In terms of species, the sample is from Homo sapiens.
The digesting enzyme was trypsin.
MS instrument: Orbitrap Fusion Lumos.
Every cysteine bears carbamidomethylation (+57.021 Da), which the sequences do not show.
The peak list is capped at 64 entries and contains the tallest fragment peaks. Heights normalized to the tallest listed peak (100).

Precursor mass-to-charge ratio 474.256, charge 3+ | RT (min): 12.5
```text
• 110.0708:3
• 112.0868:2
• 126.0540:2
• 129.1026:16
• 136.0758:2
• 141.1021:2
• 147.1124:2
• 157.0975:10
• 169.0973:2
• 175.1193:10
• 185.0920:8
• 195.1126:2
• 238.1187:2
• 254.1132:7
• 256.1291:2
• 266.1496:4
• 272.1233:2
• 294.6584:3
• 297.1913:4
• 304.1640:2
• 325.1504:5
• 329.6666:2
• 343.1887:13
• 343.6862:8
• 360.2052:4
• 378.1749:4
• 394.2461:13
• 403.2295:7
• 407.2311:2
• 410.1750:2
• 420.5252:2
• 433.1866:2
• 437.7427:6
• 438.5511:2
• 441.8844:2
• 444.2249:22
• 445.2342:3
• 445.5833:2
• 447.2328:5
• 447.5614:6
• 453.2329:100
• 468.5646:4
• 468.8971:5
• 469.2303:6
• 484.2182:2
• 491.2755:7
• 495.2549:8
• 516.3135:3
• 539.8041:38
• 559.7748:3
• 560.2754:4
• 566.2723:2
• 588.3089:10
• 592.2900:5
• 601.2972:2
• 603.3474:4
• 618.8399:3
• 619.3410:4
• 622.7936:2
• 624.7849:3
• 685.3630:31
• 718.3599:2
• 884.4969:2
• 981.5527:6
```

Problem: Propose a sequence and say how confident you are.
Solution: SPSAPPAKPPSTQR [very high]

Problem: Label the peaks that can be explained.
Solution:
y1 +R: 175.1193
y5: 588.3089
y5^2+: 294.6584
y6 +P: 685.3630
y6^2+: 343.1887
y7^2+ +K: 407.2311
y8 +A: 884.4969
y9 +P: 981.5527
y9^2+: 491.2755
y10^2+ +P: 539.8041
y12^2+ +SA: 618.8399
b2 +SP: 185.0920
b3 +S: 272.1233
b3-H2O: 254.1132
b4-H2O: 325.1504
a2: 157.0975
int. PSA-H2O: 238.1187
int. PSA: 256.1291
int. APP: 266.1496
int. PAK: 297.1913
int. PPAK: 394.2461
immonium R-NH3: 112.0868
y12^2+ M+1: 619.3410

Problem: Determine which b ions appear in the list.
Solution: b2 and b3.

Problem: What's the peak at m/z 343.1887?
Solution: mz=343.1887; ion=y6^2+; description=the last 6 residues (PPSTQR), charge 2+

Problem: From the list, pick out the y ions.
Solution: y1, y5, y6, y7, y8, y9, y10 and y12.